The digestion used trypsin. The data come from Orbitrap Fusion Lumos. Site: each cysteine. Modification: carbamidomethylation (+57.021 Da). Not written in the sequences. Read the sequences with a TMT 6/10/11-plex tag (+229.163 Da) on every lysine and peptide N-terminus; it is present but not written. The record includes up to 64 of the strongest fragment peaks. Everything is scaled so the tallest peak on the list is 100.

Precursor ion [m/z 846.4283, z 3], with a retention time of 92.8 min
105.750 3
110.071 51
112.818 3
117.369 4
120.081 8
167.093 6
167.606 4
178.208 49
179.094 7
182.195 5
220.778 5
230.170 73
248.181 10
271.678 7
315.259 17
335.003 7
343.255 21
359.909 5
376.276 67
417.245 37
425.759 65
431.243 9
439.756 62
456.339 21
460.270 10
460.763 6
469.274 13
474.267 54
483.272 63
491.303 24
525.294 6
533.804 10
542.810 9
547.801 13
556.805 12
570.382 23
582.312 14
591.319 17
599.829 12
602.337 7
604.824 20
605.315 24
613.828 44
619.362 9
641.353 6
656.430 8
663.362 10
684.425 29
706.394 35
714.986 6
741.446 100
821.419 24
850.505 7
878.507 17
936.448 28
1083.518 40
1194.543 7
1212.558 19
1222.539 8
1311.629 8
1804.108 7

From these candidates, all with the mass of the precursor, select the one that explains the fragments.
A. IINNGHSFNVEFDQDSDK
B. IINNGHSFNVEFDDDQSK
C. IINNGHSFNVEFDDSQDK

C
The matched b and y ions number 18 for A, 18 for B and 20 for C.

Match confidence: very high
Peak annotations: imm H at 110.071; imm F at 120.081; whole tag at 230.170; a1 at 315.259; b1 at 343.255; y1 at 376.276; b6-NH3++ at 431.243; b6++ at 439.756; b2 at 456.339; b7++ at 483.272; y2 at 491.303; b8-H2O++ at 547.801; b8++ at 556.805; b3 at 570.382; y3-NH3 at 602.337; b9-H2O++ at 604.824; b9-NH3++ at 605.315; b9++ at 613.828; y3 at 619.362; a4 at 656.430; b10++ at 663.362; b4 at 684.425; y4 at 706.394; b5 at 741.446; y5 at 821.419; a6 at 850.505; b6 at 878.507; y6 at 936.448; y7 at 1083.518; y8-H2O at 1194.543; y8 at 1212.558; y9 at 1311.629